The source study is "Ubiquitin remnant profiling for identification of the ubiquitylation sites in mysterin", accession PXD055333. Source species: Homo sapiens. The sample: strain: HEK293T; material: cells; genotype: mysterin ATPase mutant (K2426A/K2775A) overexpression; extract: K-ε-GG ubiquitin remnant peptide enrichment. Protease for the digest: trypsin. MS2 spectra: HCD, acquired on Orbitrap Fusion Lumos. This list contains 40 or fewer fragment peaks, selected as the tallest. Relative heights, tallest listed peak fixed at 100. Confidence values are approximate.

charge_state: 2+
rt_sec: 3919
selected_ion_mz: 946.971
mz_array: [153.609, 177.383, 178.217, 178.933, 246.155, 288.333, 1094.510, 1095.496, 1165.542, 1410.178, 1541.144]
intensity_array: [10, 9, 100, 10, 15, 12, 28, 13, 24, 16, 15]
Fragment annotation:
246.16 → y2
1094.51 → y10
1165.54 → y11
Interpretation: EVSGIK[+114.0429]AAYEAELGDAR (low)
Neutral mass: 1891.927 Da